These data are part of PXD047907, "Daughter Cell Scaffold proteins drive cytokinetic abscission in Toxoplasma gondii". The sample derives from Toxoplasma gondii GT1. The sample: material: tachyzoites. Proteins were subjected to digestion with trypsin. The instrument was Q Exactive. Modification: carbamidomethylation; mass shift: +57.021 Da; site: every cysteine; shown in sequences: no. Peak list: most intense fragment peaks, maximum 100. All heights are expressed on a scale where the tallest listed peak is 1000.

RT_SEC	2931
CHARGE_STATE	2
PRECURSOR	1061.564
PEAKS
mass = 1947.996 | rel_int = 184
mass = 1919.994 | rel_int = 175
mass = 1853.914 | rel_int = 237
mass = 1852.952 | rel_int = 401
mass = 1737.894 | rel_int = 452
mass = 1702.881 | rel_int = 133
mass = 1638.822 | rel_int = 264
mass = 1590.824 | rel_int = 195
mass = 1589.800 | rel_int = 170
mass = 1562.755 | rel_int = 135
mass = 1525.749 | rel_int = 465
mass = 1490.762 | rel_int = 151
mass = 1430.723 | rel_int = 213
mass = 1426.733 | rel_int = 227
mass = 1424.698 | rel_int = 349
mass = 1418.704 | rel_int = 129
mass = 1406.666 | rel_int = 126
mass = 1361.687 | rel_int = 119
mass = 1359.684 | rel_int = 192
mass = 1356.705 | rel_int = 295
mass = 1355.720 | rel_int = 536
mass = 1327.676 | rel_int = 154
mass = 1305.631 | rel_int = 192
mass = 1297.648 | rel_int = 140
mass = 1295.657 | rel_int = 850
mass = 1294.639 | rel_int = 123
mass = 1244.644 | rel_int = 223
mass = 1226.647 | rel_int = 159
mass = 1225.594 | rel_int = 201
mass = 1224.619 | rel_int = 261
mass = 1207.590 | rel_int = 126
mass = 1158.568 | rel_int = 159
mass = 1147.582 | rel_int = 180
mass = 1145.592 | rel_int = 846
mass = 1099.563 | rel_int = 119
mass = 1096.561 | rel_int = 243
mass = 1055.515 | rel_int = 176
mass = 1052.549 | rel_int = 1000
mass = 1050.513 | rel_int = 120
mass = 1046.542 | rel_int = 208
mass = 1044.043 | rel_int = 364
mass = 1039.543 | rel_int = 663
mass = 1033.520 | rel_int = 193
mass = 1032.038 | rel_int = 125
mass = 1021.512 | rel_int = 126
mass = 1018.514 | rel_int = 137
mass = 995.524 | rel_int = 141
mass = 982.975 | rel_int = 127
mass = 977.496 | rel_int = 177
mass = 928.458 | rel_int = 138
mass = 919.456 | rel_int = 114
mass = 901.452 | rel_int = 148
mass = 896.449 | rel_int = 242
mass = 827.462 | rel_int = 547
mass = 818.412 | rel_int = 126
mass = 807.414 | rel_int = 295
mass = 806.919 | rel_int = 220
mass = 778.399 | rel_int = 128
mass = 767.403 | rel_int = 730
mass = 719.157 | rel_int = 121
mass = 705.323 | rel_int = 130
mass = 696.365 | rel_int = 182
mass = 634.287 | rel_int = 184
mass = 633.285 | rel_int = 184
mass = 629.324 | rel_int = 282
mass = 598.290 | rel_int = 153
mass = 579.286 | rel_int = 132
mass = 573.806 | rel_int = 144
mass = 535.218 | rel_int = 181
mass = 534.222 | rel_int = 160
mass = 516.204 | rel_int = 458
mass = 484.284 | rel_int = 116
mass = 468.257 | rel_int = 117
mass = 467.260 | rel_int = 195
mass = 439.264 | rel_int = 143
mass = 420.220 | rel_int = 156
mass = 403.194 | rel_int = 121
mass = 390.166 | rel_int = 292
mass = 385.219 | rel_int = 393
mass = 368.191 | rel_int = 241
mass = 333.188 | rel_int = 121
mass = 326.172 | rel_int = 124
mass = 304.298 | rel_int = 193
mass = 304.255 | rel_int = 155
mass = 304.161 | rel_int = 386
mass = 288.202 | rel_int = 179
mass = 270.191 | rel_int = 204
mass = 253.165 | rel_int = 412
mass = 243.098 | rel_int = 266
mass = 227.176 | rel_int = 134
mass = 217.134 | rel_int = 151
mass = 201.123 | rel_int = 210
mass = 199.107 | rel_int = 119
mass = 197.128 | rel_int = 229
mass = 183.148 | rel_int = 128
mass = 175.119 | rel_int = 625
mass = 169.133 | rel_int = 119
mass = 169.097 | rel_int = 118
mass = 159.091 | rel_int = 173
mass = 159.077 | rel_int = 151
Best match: LRDVLTEAQTVEAYLSSAR
Confidence: 0.99
Not ruled out: none in contention
Modified residues: none; Molecular formula: C91H152N26O32; Monoisotopic mass: 2121.1066 Da; Cleavages seen: 16 of 18; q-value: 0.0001; Source protein: Uncharacterized protein (TGGT1_268760, S7V5A9); Order not fixed by the main ion series: L1-R2, S17-A18
Fragment annotation: 159.077 = internal SA; 175.119 = y1; 201.123 = internal TV; 253.165 = b2-NH3; 270.191 = b2; 333.188 = y3; 368.191 = b3-NH3; 385.219 = b3; 403.194 = y4-NH3; 420.220 = y4; 467.260 = b4-NH3; 484.284 = b4; 696.365 = y6; 767.403 = y7; 827.462 = b7; 896.449 = y8; 977.496 = y9-H2O; 995.524 = y9; 1052.549 = precursor-H2O++; 1096.561 = y10; 1207.590 = y11-NH3; 1224.619 = y11; 1295.657 = y12; 1355.720 = b12; 1424.698 = y13; 1426.733 = b13; 1525.749 = y14; 1589.800 = b14; 1638.822 = y15; 1702.881 = b15; 1737.894 = y16; 1919.994 = a18; 1947.996 = b18